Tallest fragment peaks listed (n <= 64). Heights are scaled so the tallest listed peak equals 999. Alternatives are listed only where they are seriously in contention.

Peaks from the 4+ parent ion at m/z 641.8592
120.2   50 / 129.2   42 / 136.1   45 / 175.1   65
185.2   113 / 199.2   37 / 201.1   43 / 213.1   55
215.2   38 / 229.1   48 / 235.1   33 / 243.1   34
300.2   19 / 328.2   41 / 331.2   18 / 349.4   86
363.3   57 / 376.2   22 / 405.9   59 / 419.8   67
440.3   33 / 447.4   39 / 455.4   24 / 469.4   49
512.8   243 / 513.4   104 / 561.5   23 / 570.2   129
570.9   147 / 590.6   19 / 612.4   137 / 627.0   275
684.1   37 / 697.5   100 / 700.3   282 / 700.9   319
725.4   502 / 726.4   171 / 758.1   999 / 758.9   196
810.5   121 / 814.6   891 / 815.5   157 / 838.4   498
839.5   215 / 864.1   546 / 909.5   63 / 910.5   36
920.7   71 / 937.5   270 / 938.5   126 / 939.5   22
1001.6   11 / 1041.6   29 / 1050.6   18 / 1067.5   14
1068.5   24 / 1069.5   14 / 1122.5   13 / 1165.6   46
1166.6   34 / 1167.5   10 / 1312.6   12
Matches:
1) LRDLGGLIVIDFIDMTPVRHQR: 99%
PTMs: none
Calculated mass: 2563.4057 Da
Precursor error: +0.8 ppm
Intensity explained: 75%
Bond coverage: 12 of 21
Precursor neutral mass: 2563.408 Da
Residues whose order the peaks leave open: L1-G6, T16-R19, H20-Q21
Identified fragments: 758.1 -> y12^2, 814.6 -> y13^2, 864.1 -> y14^2, 725.4 -> b7, 838.4 -> b8, 700.3 -> y11^2, 627.0 -> y10^2, 937.5 -> b9, 512.8 -> y8^2, 839.5 -> b8 M+1, 726.4 -> b7 M+1, 612.4 -> b6, 570.2 -> y9^2, 938.5 -> b9 M+1, 810.5 -> a8, 697.5 -> a7, 419.8 -> b8^2, 175.1 -> y1, 909.5 -> a9, 363.3 -> b7^2, 120.2 -> Imm-F, 469.4 -> b9^2, 1165.6 -> b11, 447.4 -> y7^2, 1166.6 -> b11 M+1, 440.3 -> y3, 1050.6 -> b10, 1312.6 -> b12

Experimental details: Protease for the digest: trypsin. Instrument: Orbitrap Fusion, HCD. Expect fragment mass errors of up to 0.5 m/z.